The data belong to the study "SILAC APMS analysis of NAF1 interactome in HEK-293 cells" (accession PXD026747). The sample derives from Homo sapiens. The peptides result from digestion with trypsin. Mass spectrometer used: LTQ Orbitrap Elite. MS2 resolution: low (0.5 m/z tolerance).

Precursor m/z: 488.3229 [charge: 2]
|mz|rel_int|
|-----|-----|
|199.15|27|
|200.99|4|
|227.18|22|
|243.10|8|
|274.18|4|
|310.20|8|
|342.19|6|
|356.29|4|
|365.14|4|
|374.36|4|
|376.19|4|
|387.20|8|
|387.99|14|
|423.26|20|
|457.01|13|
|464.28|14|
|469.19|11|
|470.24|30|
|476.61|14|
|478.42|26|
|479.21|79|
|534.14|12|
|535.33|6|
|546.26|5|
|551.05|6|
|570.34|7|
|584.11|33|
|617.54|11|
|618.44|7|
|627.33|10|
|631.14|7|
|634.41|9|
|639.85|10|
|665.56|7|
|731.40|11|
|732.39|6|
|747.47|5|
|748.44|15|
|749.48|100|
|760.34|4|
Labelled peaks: 365.14 y3 +LTK[+4.0251], 464.28 y4 +V, 634.41 y6 +GI, 749.48 y7 +D, 227.18 b2 +LI, 342.19 b3 +D, 731.40 y7-18, 199.15 a2, 479.21 p-18^2
Top hit: LIDGIVLTK[+4.0251] - 98%
Modified residues: a SILAC label on K9; Formula: C45H78[2H]4N10O13; Cleavages seen: 4 of 8; Protein: Signal recognition particle receptor subunit alpha (SRPRA, P08240); Position in protein: 581-589; Protein's organism: Homo sapiens; Measured neutral mass: 974.631 Da